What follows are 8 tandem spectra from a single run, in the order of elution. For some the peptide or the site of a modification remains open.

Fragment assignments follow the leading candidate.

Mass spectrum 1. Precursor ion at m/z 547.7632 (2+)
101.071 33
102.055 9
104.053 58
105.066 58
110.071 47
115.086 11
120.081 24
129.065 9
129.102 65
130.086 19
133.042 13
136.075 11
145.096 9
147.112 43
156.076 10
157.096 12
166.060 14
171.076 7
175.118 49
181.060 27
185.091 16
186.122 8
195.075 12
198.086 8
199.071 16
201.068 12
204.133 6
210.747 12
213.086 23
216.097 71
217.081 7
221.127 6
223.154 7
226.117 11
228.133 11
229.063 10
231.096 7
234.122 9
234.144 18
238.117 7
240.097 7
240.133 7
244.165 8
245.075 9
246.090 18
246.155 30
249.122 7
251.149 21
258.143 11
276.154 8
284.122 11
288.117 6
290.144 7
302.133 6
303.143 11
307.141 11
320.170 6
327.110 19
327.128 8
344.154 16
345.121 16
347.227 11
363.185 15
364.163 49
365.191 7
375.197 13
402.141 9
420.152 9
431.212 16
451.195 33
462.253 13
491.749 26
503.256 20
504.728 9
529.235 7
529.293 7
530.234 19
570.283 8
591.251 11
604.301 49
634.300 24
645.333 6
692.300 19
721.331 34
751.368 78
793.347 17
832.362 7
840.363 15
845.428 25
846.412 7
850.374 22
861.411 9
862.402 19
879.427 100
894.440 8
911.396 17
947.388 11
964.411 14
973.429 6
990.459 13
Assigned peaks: y(1)+ 175.118 | y(2)+ 246.155 | y(3)+ 375.197 | y(4)+ 503.256 | y(5)+ 604.301 | y(6)+ 751.368 | y(7)+ 879.427 | b(2)+ 216.097 | b(3)+ 344.154 | y(7)-H2O+ 861.411 | y(7)-NH3+ 862.402 | y(7)-H2O++ 431.212 | y(8)-NH3+ 990.459 | b(2)-H2O+ 198.086 | b(2)-NH3+ 199.071 | b(3)-NH3+ 327.128 | immonium Q 101.071 | immonium E 102.055 | immonium F 120.081
Top candidate: SQQFTQEAR - 99%
Mass error: -3.1 ppm
Order not fixed by the main ion series: S1-Q2

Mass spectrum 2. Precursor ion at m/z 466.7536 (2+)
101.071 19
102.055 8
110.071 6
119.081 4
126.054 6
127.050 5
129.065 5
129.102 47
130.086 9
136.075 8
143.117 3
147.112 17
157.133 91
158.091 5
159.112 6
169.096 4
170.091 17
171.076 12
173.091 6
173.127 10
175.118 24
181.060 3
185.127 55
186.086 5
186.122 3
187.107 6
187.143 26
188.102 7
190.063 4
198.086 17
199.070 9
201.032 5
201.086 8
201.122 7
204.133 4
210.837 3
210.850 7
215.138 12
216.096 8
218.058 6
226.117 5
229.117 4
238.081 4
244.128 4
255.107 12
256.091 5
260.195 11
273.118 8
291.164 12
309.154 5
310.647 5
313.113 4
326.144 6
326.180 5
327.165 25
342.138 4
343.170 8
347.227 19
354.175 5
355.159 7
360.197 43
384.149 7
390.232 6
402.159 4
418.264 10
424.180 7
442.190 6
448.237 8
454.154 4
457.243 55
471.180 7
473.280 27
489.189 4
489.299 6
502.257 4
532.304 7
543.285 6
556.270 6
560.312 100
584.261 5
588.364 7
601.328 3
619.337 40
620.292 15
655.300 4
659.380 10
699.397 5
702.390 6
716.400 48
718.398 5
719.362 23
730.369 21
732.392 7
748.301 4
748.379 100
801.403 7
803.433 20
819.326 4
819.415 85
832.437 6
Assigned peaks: y(1)+ 175.118 | y(3)+ 360.197 | y(4)+ 473.280 | y(5)+ 560.312 | y(6)+ 659.380 | y(7)+ 716.400 | y(8)+ 803.433 | b(2)+ 216.096 | b(3)+ 273.118 | y(1)-NH3+ 158.091 | y(3)-NH3+ 343.170 | y(5)-NH3+ 543.285 | b(2)-H2O+ 198.086 | b(2)-NH3+ 199.070 | b(3)-H2O+ 255.107 | b(3)-NH3+ 256.091 | b(4)-H2O+ 354.175 | b(4)-NH3+ 355.159 | b(5)-NH3+ 442.190 | a(1)+ 101.071 | a(2)+ 188.102 | precursor-H2O++ 457.243 | internal-SGV-H2O 226.117 | internal-SGV 244.128
Top candidate: QSGVSIGQR isolated at M+1 - 99%
Order not fixed by the main ion series: G7-Q8

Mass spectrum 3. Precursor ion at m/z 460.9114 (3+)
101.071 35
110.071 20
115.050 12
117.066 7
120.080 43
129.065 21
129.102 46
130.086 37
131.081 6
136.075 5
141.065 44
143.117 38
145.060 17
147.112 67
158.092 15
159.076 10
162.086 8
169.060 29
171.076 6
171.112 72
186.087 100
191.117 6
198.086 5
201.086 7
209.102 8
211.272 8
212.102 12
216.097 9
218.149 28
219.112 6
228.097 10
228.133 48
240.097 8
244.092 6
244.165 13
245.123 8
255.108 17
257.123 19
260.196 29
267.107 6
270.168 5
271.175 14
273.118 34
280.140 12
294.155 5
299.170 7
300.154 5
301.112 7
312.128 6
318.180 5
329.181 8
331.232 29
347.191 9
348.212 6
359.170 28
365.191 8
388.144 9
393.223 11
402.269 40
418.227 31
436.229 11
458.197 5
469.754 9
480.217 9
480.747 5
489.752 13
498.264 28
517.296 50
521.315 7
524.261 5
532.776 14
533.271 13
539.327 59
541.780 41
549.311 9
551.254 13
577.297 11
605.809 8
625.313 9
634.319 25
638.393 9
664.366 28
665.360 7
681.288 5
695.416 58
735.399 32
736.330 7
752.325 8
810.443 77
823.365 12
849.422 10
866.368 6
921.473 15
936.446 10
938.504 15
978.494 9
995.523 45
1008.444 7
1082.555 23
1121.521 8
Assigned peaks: y(1)+ 147.112 | y(2)+ 260.196 | y(3)+ 331.232 | y(4)+ 402.269 | y(5)+ 539.327 | y(5)++ 270.168 | y(6)+ 638.393 | y(7)+ 695.416 | y(7)++ 348.212 | y(8)+ 810.443 | y(9)+ 938.504 | y(9)++ 469.754 | y(10)+ 995.523 | y(10)++ 498.264 | y(11)+ 1082.555 | y(11)++ 541.780 | y(12)++ 577.297 | y(13)++ 605.809 | y(14)++ 634.319 | b(2)+ 171.112 | b(3)+ 228.133 | b(4)+ 299.170 | b(13)+ 1121.521 | y(1)-H2O+ 129.102 | y(1)-NH3+ 130.086 | y(9)-NH3+ 921.473 | y(10)-NH3+ 978.494 | y(10)-NH3++ 489.752 | y(11)-H2O++ 532.776 | y(11)-NH3++ 533.271 | y(14)-H2O++ 625.313 | a(2)+ 143.117 | a(4)+ 271.175 | internal-GG 115.050 | internal-SG-CO 117.066 | internal-GA 129.065 | internal-AS-CO 131.081 | internal-AS-H2O 141.065 | internal-SG 145.060 | internal-GQ-CO 158.092 | internal-AS 159.076 | internal-GQ 186.087 | internal-GAS-H2O 198.086 | internal-HA 209.102 | internal-GAS 216.097 | internal-QD 244.092 | internal-SGQ-H2O 255.108 | internal-SGQ 273.118 | internal-HAA 280.140 | internal-GVH 294.155 | internal-GQD 301.112 | internal-GVHA 365.191 | internal-SGQD 388.144 | internal-HAAL 393.223 | immonium Q 101.071 | immonium H 110.071
Top candidate: LGGASGQDGVHAALK - 99%
Mass error: -2.4 ppm
Order not fixed by the main ion series: none

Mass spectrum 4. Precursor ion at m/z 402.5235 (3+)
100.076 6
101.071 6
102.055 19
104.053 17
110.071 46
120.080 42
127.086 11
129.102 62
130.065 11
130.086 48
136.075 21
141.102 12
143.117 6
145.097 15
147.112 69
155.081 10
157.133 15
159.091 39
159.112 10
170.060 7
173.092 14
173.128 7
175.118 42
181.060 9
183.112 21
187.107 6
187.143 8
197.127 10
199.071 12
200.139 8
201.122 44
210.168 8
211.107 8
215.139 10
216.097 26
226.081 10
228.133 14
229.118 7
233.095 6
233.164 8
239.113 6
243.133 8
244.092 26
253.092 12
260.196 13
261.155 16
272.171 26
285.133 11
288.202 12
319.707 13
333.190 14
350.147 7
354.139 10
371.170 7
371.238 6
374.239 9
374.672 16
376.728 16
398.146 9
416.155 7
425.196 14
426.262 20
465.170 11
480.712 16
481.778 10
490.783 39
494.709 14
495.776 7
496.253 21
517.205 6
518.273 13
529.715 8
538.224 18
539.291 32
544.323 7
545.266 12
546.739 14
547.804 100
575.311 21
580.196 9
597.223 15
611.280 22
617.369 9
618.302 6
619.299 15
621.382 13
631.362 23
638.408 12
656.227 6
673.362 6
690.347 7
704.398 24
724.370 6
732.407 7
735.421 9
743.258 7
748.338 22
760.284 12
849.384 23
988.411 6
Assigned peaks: y(1)+ 147.112 | y(2)+ 333.190 | y(3)+ 496.253 | y(4)+ 611.280 | y(5)+ 748.338 | y(5)++ 374.672 | y(6)+ 849.384 | y(6)++ 425.196 | y(8)++ 546.739 | b(2)+ 228.133 | y(1)-H2O+ 129.102 | y(1)-NH3+ 130.086 | y(7)-H2O++ 480.712 | y(8)-NH3++ 538.224 | b(2)-NH3+ 211.107 | a(2)+ 200.139 | internal-THD 354.139 | internal-HDY 416.155 | internal-THDY 517.205 | immonium E 102.055 | immonium H 110.071 | immonium Y 136.075 | immonium W 159.091
Top candidate: INETHDYWK - 99%
Mass error: -2.2 ppm
Order not fixed by the main ion series: none

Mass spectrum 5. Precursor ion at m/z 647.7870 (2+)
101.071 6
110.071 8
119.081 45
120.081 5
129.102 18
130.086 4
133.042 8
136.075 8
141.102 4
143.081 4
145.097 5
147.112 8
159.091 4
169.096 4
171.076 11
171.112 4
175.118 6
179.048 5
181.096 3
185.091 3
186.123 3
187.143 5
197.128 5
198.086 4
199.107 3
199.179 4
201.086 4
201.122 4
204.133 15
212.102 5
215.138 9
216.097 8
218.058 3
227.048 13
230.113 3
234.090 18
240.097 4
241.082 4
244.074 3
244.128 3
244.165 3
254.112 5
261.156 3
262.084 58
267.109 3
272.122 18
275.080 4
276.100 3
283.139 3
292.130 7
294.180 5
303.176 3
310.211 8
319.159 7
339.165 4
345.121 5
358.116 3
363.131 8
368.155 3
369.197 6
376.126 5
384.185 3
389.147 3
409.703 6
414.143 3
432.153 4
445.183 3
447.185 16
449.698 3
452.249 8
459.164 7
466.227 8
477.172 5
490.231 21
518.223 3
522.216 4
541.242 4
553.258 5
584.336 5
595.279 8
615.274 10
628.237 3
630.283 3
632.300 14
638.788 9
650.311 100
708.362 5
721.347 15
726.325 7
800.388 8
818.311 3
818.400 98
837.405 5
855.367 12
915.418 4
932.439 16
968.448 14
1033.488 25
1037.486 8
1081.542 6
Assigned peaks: y(1)+ 147.112 | y(2)+ 204.133 | y(3)+ 319.159 | y(4)+ 466.227 | y(5)+ 553.258 | y(6)+ 650.311 | y(7)+ 721.347 | y(8)+ 818.400 | y(8)++ 409.703 | y(9)+ 932.439 | y(10)+ 1033.488 | b(2)+ 262.084 | b(3)+ 363.131 | b(4)+ 477.172 | y(1)-H2O+ 129.102 | y(1)-NH3+ 130.086 | y(2)-H2O+ 186.123 | y(6)-H2O+ 632.300 | y(8)-H2O+ 800.388 | y(9)-NH3+ 915.418 | b(2)-H2O+ 244.074 | b(3)-H2O+ 345.121 | b(4)-H2O+ 459.164 | b(6)-NH3+ 628.237 | a(2)+ 234.090 | internal-PA-CO 141.102 | internal-PA 169.096 | internal-PS 185.091 | internal-TN-H2O 198.086 | internal-NP 212.102 | internal-TN 216.097 | internal-C[+71.0371]T 276.100 | internal-NPA 283.139 | internal-TNPA 384.185 | internal-PSFD 447.185 | internal-PAPSFD 615.274 | immonium F 120.081
Top candidate: SC[+71.0371]TNPAPSFDGK - 75%

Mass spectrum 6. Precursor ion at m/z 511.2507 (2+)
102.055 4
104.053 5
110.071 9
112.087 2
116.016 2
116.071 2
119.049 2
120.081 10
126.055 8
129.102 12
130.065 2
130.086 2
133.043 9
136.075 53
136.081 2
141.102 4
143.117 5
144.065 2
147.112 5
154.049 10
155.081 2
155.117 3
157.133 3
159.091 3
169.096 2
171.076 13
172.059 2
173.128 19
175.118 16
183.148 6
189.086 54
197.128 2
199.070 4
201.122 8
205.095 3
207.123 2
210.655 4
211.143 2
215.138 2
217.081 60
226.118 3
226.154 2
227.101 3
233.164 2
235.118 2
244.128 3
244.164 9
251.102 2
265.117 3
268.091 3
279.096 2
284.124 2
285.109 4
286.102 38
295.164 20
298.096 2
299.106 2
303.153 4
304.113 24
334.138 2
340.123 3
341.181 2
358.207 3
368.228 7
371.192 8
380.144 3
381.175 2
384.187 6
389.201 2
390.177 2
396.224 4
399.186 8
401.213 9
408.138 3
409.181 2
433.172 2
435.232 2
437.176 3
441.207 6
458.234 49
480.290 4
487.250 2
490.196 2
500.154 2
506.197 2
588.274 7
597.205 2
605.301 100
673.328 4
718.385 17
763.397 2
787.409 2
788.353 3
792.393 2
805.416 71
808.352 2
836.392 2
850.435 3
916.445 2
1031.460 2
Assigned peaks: y(1)+ 175.118 | y(3)+ 401.213 | y(4)+ 458.234 | y(5)+ 605.301 | y(5)++ 303.153 | y(6)+ 718.385 | y(7)+ 805.416 | b(2)+ 217.081 | b(3)+ 304.113 | y(3)-NH3+ 384.187 | y(4)-NH3+ 441.207 | y(5)-NH3+ 588.274 | y(7)-H2O+ 787.409 | y(8)-H2O+ 916.445 | b(2)-H2O+ 199.070 | b(3)-H2O+ 286.102 | b(4)-H2O+ 399.186 | a(2)+ 189.086 | internal-GP 155.081 | internal-SI-CO 173.128 | internal-SI 201.122 | internal-FG 205.095 | internal-PE 227.101 | internal-GPE 284.124 | immonium E 102.055 | immonium R-NH3 112.087 | immonium F 120.081
Top candidate: SESIFGPER - 99%
Mass error: -0.8 ppm
Order not fixed by the main ion series: S1-E2, P7-E8

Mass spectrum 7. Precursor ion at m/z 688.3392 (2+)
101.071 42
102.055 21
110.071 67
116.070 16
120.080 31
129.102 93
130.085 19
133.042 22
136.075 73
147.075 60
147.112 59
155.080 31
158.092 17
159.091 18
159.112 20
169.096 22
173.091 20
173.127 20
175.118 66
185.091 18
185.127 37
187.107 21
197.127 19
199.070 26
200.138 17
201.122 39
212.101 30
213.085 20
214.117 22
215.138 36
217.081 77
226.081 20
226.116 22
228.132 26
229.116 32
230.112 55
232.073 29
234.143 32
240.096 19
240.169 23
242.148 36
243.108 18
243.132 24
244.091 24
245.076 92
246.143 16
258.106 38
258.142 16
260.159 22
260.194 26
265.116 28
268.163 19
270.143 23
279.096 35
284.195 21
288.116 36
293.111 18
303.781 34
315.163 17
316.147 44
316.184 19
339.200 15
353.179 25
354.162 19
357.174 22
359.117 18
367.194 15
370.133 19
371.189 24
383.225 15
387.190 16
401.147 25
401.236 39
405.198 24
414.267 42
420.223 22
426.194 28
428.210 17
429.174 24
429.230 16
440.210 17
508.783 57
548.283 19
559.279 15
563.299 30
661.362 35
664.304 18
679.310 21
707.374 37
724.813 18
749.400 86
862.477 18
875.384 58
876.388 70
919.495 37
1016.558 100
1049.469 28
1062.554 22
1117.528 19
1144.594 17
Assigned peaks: y(1)+ 147.112 | y(2)+ 234.143 | y(5)+ 563.299 | y(7)+ 749.400 | y(8)+ 862.477 | y(9)+ 919.495 | y(10)+ 1016.558 | y(10)++ 508.783 | b(2)+ 245.076 | b(3)+ 359.117 | y(1)-H2O+ 129.102 | y(1)-NH3+ 130.085 | y(3)-NH3+ 316.184 | a(2)+ 217.081 | internal-GIS 258.142 | internal-PGI 268.163 | internal-EVS 316.147 | internal-ISVT 401.236 | internal-VTEV 429.230 | immonium E 102.055
Top candidate: DENPGISVTEVSK isolated at M+1 - 99%
Order not fixed by the main ion series: D1-E2, S7-V8, T9-V11

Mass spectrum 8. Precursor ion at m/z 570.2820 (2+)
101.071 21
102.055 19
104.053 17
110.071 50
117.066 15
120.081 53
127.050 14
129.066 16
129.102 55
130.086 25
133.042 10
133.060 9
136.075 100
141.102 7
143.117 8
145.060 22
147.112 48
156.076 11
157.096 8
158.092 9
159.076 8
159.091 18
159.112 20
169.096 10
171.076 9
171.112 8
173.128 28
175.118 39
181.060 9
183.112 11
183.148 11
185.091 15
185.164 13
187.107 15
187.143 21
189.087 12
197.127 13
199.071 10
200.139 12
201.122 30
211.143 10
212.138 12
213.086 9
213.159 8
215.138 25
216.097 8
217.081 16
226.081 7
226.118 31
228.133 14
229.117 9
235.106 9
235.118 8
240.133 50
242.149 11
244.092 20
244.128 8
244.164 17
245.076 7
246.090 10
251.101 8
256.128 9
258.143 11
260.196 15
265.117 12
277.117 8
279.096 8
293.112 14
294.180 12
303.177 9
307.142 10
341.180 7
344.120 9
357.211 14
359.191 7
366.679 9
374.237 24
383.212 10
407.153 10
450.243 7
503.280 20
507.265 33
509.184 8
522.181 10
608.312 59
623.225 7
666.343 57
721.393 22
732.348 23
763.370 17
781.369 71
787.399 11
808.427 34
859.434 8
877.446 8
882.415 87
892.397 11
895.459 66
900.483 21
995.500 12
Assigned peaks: y(1)+ 147.112 | y(2)+ 260.196 | y(3)+ 374.237 | y(4)+ 503.280 | y(5)+ 666.343 | y(6)+ 781.369 | y(7)+ 882.415 | y(8)+ 995.500 | b(2)+ 145.060 | b(3)+ 258.143 | b(4)+ 359.191 | y(1)-H2O+ 129.102 | y(1)-NH3+ 130.086 | y(3)-NH3+ 357.211 | b(2)-H2O+ 127.050 | b(3)-H2O+ 240.133 | b(4)-H2O+ 341.180 | a(2)+ 117.066 | internal-YEN 407.153 | internal-TDYE 509.184 | internal-DYEN 522.181 | immonium E 102.055 | immonium Y 136.075
Top candidate: GSLTDYENLK - 99%
Mass error: -1.0 ppm
Order not fixed by the main ion series: G1-S2

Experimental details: Sample origin: Actinia fragacea. Cleaved with trypsin. Mass spectrometer: Q Exactive HF. Fragmentation method: HCD.